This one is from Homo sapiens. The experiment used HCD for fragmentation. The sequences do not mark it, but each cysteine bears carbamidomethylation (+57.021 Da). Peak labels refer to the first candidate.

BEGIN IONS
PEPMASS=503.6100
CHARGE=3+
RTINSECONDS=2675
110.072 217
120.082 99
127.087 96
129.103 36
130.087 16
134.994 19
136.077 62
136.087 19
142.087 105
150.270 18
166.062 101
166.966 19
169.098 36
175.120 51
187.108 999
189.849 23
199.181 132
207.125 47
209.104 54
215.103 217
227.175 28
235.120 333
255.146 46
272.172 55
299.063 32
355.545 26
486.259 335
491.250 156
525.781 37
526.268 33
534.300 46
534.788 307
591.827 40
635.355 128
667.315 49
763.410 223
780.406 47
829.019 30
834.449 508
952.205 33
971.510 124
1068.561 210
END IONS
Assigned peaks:
y1 +R: 175.12
y2 +P: 272.17
y4 +YV: 534.30
y5 +T: 635.36
y6 +Q: 763.41
y7 +A: 834.45
y8 +H: 971.51
y8 2+: 486.26
y9 +P: 1068.56
y9 2+: 534.79
b2 +DV: 215.10
y2-NH3: 255.15
y9-H2O 2+: 525.78
y9-NH3 2+: 526.27
a2: 187.11
internal-LL-CO: 199.18
internal-PH-CO: 207.13
internal-HA: 209.10
internal-LL: 227.18
internal-PH: 235.12
immonium H: 110.07
immonium Y: 136.08
Rank 1: DVLLPHAQTYVPR (probable)
Modifications: none
Elemental formula: C69H109N19O19
Calculated mass: 1507.8147 Da
Error: -4.3 ppm
Intensity explained: 81%
Backbone bonds with an ion: 9 of 12
Species: Homo sapiens
Observed mass: 1507.808 Da
Residues the ladder does not order: D1-V2, Y10-V11